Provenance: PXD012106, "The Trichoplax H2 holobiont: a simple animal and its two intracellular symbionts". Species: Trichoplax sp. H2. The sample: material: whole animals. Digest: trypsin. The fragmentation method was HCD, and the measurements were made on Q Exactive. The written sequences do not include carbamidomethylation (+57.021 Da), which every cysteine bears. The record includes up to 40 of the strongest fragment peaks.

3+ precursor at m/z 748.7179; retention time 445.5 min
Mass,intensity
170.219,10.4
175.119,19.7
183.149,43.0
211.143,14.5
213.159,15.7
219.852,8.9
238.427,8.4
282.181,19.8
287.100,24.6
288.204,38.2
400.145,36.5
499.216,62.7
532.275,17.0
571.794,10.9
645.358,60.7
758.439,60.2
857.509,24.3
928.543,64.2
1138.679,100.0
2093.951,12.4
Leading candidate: (ac)-ADGNVEDSIYPIAVLIDELR (near certain)
Monoisotopic mass: 2243.1321 Da
Bond coverage: 10 of 19
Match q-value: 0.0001
Observed mass: 2243.132 Da
Identified fragments: 175.119 = y1 | 183.149 = PI-CO internal | 211.143 = PI internal | 213.159 = VL internal | 282.181 = PIA internal | 287.100 = DGN internal | 288.204 = y2 | 400.145 = b4 | 499.216 = b5 | 532.275 = y4 | 645.358 = y5 | 758.439 = y6 | 857.509 = y7 | 928.543 = y8 | 1138.679 = y10